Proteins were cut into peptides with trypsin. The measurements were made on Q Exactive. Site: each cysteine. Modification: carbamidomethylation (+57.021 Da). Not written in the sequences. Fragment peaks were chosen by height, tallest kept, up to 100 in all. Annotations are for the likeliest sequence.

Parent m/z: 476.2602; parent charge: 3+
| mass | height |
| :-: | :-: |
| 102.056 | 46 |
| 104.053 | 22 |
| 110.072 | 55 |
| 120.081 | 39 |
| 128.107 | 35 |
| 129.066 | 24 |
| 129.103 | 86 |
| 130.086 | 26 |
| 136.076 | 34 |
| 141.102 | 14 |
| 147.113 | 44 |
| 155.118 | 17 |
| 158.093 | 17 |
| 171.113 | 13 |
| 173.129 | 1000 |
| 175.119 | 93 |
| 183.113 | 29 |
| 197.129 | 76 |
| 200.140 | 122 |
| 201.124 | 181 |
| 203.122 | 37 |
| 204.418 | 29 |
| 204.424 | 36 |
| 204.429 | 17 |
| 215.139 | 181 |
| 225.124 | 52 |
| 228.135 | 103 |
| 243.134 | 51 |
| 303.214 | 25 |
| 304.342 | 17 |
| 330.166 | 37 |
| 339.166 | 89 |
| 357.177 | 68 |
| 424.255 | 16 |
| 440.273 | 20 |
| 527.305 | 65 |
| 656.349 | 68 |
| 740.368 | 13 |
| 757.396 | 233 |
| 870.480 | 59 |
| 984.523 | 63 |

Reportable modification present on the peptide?
None.

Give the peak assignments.
| m/z | ion |
|---|---|
| 173.129 | a2 |
| 757.396 | y6 |
| 215.139 | int. IT |
| 201.124 | b2 |
| 200.140 | int. IN-CO |
| 228.135 | int. IN |
| 175.119 | y1 |
| 339.166 | int. EIN-H2O |
| 197.129 | int. IT-H2O |
| 357.177 | int. EIN |
| 656.349 | y5 |
| 527.305 | y4 |
| 984.523 | y8 |
| 870.480 | y7 |
| 110.072 | imm. H |
| 225.124 | int. LE-H2O |
| 243.134 | int. LE |
| 102.056 | imm. E |
| 330.166 | b3 |
| 183.113 | b2-H2O |
| 303.214 | y2 |
| 440.273 | y3 |
| 158.093 | y1-NH3 |
| 740.368 | y6-NH3 |

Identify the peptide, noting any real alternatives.
1) SLEINITESHKR - confident